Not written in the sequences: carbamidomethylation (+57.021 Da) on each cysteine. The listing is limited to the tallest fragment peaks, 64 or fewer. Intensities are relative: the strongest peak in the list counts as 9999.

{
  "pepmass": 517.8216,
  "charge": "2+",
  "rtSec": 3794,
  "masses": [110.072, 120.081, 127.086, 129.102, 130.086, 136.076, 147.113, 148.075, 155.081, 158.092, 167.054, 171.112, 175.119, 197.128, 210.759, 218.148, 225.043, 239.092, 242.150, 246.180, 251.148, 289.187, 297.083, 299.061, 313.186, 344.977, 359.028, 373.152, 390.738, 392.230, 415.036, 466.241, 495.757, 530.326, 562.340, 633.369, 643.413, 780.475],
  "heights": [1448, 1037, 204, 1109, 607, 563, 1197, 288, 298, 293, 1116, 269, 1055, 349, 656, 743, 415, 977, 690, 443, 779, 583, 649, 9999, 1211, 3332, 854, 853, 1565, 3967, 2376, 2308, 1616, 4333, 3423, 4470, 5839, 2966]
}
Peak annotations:
mz,ion
147.113,y1 +K
218.148,y2 +A
289.187,y3 +A
530.326,y6 +GAL
643.413,y7 +L
780.475,y8 +H
390.738,y8^2+
392.230,b3 +[Formyl]-LLH
562.340,b5 +LG
633.369,b6 +A
129.102,y1-18
130.086,y1-17
171.112,internal LG
242.150,internal LGA
251.148,internal LH
313.186,internal GALA
110.072,immonium H
Peptide: [Formyl]-LLHLGALAAK (high)
Calculated monoisotopic mass: 1033.6284 Da
Intensity explained: 54%
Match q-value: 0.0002
Measured neutral mass: 1033.629 Da
Order not fixed by the main ion series: L1-L2

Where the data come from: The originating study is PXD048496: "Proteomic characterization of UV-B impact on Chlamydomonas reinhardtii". The sample under study is from Chlamydomonas reinhardtii. Experimental condition: material: cells, membrane-enriched pellet; treatment: control (UV-B blocked); time: 16 h; medium: High Salt Medium. The peptides result from digestion with trypsin. The spectra were recorded on Q Exactive HF.